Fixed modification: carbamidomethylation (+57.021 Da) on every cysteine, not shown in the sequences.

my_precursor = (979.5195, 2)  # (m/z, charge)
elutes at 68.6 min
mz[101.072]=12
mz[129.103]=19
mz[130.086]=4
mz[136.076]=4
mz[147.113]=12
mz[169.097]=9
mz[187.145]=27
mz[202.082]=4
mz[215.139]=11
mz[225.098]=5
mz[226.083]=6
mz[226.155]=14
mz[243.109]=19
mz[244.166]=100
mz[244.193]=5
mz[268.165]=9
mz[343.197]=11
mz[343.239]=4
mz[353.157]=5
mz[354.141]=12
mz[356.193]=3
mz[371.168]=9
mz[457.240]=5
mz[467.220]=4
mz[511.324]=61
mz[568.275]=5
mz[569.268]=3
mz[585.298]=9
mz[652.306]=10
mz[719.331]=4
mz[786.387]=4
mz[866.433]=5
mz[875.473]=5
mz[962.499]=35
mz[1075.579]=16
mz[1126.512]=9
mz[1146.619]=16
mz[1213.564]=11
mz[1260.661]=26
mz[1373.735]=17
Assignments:
- 101.072: imm(Q)
- 129.103: y1-H2O
- 130.086: y1-NH3
- 136.076: imm(Y)
- 147.113: y1
- 169.097: int PA
- 187.145: a2
- 202.082: int SN
- 215.139: b2
- 226.155: y2-H2O
- 243.109: int QN
- 244.166: y2
- 268.165: int PAV
- 343.197: b3
- 343.239: y3
- 356.193: int IQN
- 371.168: int QNQ
- 457.240: b4
- 511.324: y5
- 568.275: b5-NH3
- 585.298: b5
- 866.433: b8-NH3
- 875.473: y8
- 962.499: y9
- 1075.579: y10
- 1146.619: y11
- 1260.661: y12
- 1373.735: y13
Match: TIQNQLNAISNSYPAVPK
ID confidence: 0.99
Modifications: none; Elemental formula: C86H140N24O28; Monoisotopic mass: 1957.0269 Da; Precursor mass error: -1.2 ppm; Share of listed intensity explained: 86%; Backbone bonds with an ion: 13 of 17; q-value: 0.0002; Protein: Spore cortex-lytic enzyme pre-pro-form (sleC, Q188Z5); Protein positions: 351-368

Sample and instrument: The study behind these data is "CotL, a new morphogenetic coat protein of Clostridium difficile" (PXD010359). Sample: Clostridioides difficile 630. The proteins were cleaved with trypsin. Instrument and fragmentation method: Q Exactive HF, HCD.